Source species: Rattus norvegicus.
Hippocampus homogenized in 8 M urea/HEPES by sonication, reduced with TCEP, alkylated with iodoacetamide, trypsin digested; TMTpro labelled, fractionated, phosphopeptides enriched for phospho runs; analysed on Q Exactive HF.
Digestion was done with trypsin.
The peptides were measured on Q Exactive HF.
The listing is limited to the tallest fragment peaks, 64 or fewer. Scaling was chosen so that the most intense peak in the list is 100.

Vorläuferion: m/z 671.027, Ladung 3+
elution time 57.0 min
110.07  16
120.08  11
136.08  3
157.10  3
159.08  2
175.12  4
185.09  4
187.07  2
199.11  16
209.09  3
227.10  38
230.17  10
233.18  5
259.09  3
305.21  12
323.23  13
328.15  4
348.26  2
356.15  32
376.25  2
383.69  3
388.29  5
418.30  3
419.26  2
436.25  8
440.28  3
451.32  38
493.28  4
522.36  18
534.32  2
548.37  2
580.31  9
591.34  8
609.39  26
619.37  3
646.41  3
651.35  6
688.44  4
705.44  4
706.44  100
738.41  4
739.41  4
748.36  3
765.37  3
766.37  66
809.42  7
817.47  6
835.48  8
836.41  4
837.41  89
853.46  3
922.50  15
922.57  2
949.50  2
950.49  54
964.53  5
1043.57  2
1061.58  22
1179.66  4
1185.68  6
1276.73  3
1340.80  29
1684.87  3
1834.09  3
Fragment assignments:
| m/z | ion |
|---|---|
| 451.32 | y1 |
| 522.36 | y2 |
| 609.39 | y3 |
| 706.44 | y4 |
| 835.48 | y5 |
| 964.53 | y6 |
| 1061.58 | y7 |
| 436.25 | b1 |
| 493.28 | b2 |
| 580.31 | b3 |
| 651.35 | b4 |
| 766.37 | b5 |
| 837.41 | b6 |
| 950.49 | b7 |
| 688.44 | y4-H2O |
| 817.47 | y5-H2O |
| 1043.57 | y7-H2O |
| 748.36 | b5-H2O |
| 809.42 | a6 |
| 922.50 | a7 |
| 157.10 | internal-PS-CO |
| 159.08 | internal-SA |
| 185.09 | internal-PS |
| 187.07 | internal-AD |
| 199.11 | internal-PE-CO |
| 209.09 | internal-PE-H2O |
| 227.10 | internal-PE |
| 259.09 | internal-EE |
| 356.15 | internal-PEE |
| 305.21 | tag ion |
Putative peptide: (+304.21)-MGSADALPEEPSAK(+304.21) - 99%
Elemental formula: C74[13C]14H145N17[15N]4O29S
Intensity explained: 77%
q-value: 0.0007
Protein's organism: Rattus norvegicus
Stretches of unproven order: none